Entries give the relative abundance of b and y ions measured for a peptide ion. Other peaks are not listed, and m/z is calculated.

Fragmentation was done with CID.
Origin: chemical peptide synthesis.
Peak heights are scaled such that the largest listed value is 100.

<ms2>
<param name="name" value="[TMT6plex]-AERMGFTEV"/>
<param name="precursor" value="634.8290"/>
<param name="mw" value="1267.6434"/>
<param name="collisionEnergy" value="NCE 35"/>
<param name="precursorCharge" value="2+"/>
<mz_array>247.129 301.207 348.177 359.199 387.710 420.208 430.250 461.244 484.729 495.245 511.768 552.266 576.289 683.307 717.392 774.413 839.408 921.481 968.451 1022.529 1151.572</mz_array>
<intensity_array>3.00 5.00 3.00 2.00 3.00 2.00 16.00 8.00 2.00 2.00 29.00 2.00 100.00 2.00 1.00 3.00 16.00 6.00 7.00 70.02 2.00</intensity_array>
<annotation>"y2" "b1" "y3" "b4^2" "b5^2" "y7^2" "b2" "b6^2" "y8^2" "y4" "b7^2" "y5" "b8^2" "y6" "b4" "b5" "y7" "b6" "y8" "b7" "b8"</annotation>
</ms2>

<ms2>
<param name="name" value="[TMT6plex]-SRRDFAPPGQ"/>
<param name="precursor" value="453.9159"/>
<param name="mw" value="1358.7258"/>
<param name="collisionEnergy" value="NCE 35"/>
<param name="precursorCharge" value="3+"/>
<mz_array>147.076 204.098 301.151 315.206 372.719 398.203 444.222 446.254 469.241 473.303 481.772 522.273 530.298 578.825 607.336 616.309</mz_array>
<intensity_array>10.00 2.00 10.00 12.00 35.01 58.01 2.00 15.00 3.00 49.00 79.00 18.99 32.01 2.00 100.00 23.00</intensity_array>
<annotation>"y1" "y2" "y3" "b3^2" "b4^2" "y4" "y8^2" "b5^2" "y5" "b2" "b6^2" "y9^2" "b7^2" "b8^2" "b9^2" "y6"</annotation>
</ms2>

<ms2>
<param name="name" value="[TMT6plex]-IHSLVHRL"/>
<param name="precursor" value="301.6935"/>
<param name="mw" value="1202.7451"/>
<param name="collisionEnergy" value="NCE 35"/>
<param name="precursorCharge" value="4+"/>
<mz_array>132.102 175.448 213.135 240.660 242.154 262.669 284.176 288.203 306.190 319.211 340.718 343.254 358.224 362.727 390.252 425.262 431.256 458.782 480.313 524.330 567.345</mz_array>
<intensity_array>5.00 4.00 31.01 43.99 2.00 21.00 28.00 89.01 11.00 11.00 23.00 66.99 100.00 72.02 18.99 68.99 8.00 1.00 5.00 28.00 3.00</intensity_array>
<annotation>"y1" "y4^3" "y3^2" "b2^2" "y6^3" "y4^2" "b3^2" "y2" "b6^3" "y5^2" "b4^2" "b1" "b7^3" "y6^2" "b5^2" "y3" "y7^2" "b6^2" "b2" "y4" "b3"</annotation>
</ms2>

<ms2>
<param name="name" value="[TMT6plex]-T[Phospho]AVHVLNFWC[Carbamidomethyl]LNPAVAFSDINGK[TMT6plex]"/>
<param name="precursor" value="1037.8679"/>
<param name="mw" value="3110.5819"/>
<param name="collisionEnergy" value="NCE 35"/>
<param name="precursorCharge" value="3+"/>
<mz_array>359.678 376.276 388.229 409.212 411.184 433.297 465.754 482.221 505.279 522.776 540.798 547.340 581.290 590.332 596.310 660.424 674.377 689.350 718.349 731.399 769.365 775.451 787.941 817.417 825.907 862.483 867.956 882.928 930.501 931.455 960.996 966.973 1009.552 1016.508 1044.544 1052.026 1080.589 1091.551 1125.560 1148.093 1169.076 1179.657 1191.612 1197.628 1226.590 1250.694 1266.157 1283.132 1315.691 1340.153 1347.747 1351.210 1368.664 1377.692 1461.790 1537.722 1574.874 1650.807 1734.905 1764.849 1920.984</mz_array>
<intensity_array>2.00 9.00 3.00 1.00 2.00 18.01 2.00 2.00 2.00 8.00 2.00 23.00 9.00 1.00 15.00 16.00 18.99 10.00 9.00 6.00 29.00 20.00 2.00 20.00 27.00 46.00 4.00 100.00 16.00 26.00 5.00 71.00 79.00 85.01 8.00 31.01 91.99 2.00 32.01 6.00 3.00 24.00 15.00 2.00 28.00 6.00 5.00 28.00 2.00 4.00 68.99 5.00 6.00 12.00 15.00 3.00 4.00 7.00 4.00 13.00 3.00</intensity_array>
<annotation>"b4^2" "y1" "y5^2" "b5^2" "b1" "y2" "b6^2" "b2" "y7^2" "b7^2" "y8^2" "y3" "b3" "y9^2" "b8^2" "y4" "y11^2" "b9^2" "b4" "y12^2" "b10^2" "y5" "y13^2" "b5" "b11^2" "y6" "y14^2" "b12^2" "b6" "b13^2" "y15^2" "b14^2" "y7" "b15^2" "b7" "b16^2" "y8" "y17^2" "b17^2" "y18^2" "b18^2" "y9" "b8" "y19^2" "b19^2" "y10" "y20^2" "b20^2" "y21^2" "b21^2" "y11" "y22^2" "b22^2" "b9" "y12" "b10" "y13" "b11" "y14" "b12" "y15"</annotation>
</ms2>

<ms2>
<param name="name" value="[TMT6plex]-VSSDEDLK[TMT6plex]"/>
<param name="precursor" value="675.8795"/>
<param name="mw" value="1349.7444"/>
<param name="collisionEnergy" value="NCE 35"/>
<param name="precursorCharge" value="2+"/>
<mz_array>329.239 376.276 416.271 489.360 503.303 604.387 618.330 733.429 747.372 848.456 862.399 935.488 975.483 1022.520</mz_array>
<intensity_array>14.00 17.00 5.00 100.00 2.00 10.00 43.99 34.01 9.00 4.00 97.02 7.00 10.00 37.01</intensity_array>
<annotation>"b1" "y1" "b2" "y2" "b3" "y3" "b4" "y4" "b5" "y5" "b6" "y6" "b7" "y7"</annotation>
</ms2>

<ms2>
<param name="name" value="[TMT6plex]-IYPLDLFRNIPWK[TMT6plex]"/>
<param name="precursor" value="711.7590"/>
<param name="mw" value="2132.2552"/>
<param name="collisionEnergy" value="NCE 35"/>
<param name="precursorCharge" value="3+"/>
<mz_array>330.208 343.254 376.276 506.318 521.822 562.355 595.356 603.370 624.371 651.898 659.408 681.393 716.454 737.935 765.953 772.492 786.461 814.480 831.481 879.501 886.535 896.011 944.565 1091.634</mz_array>
<intensity_array>1.00 10.00 8.00 10.00 1.00 3.00 2.00 2.00 8.00 100.00 27.00 8.00 1.00 6.00 1.00 4.00 1.00 18.99 32.01 3.00 5.00 26.00 4.00 2.00</intensity_array>
<annotation>"y3^2" "b1" "y1" "b2" "y6^2" "y2" "y7^2" "b3" "b8^2" "y8^2" "y3" "b9^2" "b4" "b10^2" "y10^2" "y4" "b11^2" "y11^2" "b5" "b12^2" "y5" "y12^2" "b6" "b7"</annotation>
</ms2>

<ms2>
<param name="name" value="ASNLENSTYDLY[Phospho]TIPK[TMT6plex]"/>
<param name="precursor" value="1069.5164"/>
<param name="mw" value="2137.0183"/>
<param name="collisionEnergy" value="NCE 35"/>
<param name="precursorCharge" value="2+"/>
<mz_array>376.276 386.203 473.328 515.246 586.413 629.289 687.460 716.321 755.376 812.397 817.369 930.490 933.460 980.432 990.482 1033.998 1043.574 1095.459 1158.601 1208.543 1321.664 1422.712 1451.573 1509.744 1552.620 1623.787 1665.704 1762.757 1865.914</mz_array>
<intensity_array>23.00 6.00 100.00 1.00 18.99 1.00 14.00 11.00 2.00 5.00 6.00 21.00 5.00 17.00 26.00 30.00 56.98 16.00 17.00 16.00 18.99 7.00 4.00 8.00 14.00 6.00 25.00 12.00 7.00</intensity_array>
<annotation>"y1" "b4" "y2" "b5" "y3" "b6" "y4" "b7" "y10^2" "y11^2" "b8" "y5" "y13^2" "b9" "y14^2" "y15^2" "y6" "b10" "y7" "b11" "y8" "y9" "b12" "y10" "b13" "y11" "b14" "b15" "y13"</annotation>
</ms2>

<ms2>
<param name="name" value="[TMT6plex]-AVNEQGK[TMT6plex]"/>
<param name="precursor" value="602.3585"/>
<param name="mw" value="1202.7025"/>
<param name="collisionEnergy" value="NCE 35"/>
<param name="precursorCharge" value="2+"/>
<mz_array>301.207 345.703 376.276 400.276 402.724 433.297 514.319 561.356 643.361 690.398 771.420 804.441 828.441 903.510</mz_array>
<intensity_array>82.42 4.39 36.25 69.24 5.49 56.05 27.47 100.00 73.63 34.06 45.04 94.48 16.48 64.84</intensity_array>
<annotation>"b1" "y4^2" "y1" "b2" "y5^2" "y2" "b3" "y3" "b4" "y4" "b5" "y5" "b6" "y6"</annotation>
</ms2>

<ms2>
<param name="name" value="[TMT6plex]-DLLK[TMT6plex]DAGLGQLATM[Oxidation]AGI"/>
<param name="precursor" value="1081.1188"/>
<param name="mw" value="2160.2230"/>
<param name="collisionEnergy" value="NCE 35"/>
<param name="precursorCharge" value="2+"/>
<mz_array>345.197 407.196 458.281 508.244 571.365 579.281 642.900 671.411 692.365 735.440 791.982 795.940 820.423 827.501 877.445 878.024 928.623 951.542 987.061 990.529 1015.571 1043.650 1047.550 1114.687 1118.587 1171.709 1233.614 1284.793 1341.814 1469.873 1582.957 1590.872 1653.994 1703.956 1755.042 1817.040</mz_array>
<intensity_array>8.00 1.00 4.00 5.00 7.00 2.00 6.00 6.00 5.00 47.00 41.99 1.00 1.00 93.02 7.00 68.02 18.99 62.01 83.98 3.00 64.01 100.00 6.00 23.00 16.00 13.00 2.00 36.01 8.00 21.00 20.00 4.00 20.00 2.00 6.00 4.00</intensity_array>
<annotation>"b1" "y4" "b2" "y5" "b3" "y6" "b8^2" "b9^2" "y7" "b10^2" "b11^2" "y14^2" "y8" "b12^2" "y9" "b13^2" "b4" "b14^2" "b15^2" "y10" "b16^2" "b5" "y11" "b6" "y12" "b7" "y13" "b8" "b9" "b10" "b11" "y14" "b12" "y15" "b13" "y16"</annotation>
</ms2>

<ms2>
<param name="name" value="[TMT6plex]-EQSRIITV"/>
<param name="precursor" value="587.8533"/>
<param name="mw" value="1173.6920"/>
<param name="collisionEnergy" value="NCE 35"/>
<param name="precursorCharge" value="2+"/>
<mz_array>219.134 332.218 344.721 359.213 365.706 408.751 422.248 445.302 478.790 487.271 529.314 601.403 688.435 730.405 816.494 843.489 956.573 1057.620</mz_array>
<intensity_array>16.00 4.00 3.00 34.01 100.00 18.99 54.98 1.00 93.02 42.99 58.98 5.00 28.00 7.00 40.99 6.00 13.00 2.00</intensity_array>
<annotation>"y2" "y3" "y6^2" "b1" "b4^2" "y7^2" "b5^2" "y4" "b6^2" "b2" "b7^2" "y5" "y6" "b4" "y7" "b5" "b6" "b7"</annotation>
</ms2>

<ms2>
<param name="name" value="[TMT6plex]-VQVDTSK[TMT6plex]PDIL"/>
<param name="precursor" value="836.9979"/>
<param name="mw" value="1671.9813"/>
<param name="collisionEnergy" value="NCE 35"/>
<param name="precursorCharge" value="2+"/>
<mz_array>329.239 457.297 556.366 608.853 657.395 671.393 672.882 714.909 771.451 772.440 814.524 859.472 901.556 1002.603 1117.630 1216.730 1344.757</mz_array>
<intensity_array>3.00 5.00 2.00 16.00 1.00 14.00 3.00 100.00 12.00 2.00 3.00 1.00 2.00 10.00 4.00 4.00 3.00</intensity_array>
<annotation>"b1" "b2" "b3" "y9^2" "b8^2" "b4" "y10^2" "b9^2" "b10^2" "b5" "y5" "b6" "y6" "y7" "y8" "b7" "y10"</annotation>
</ms2>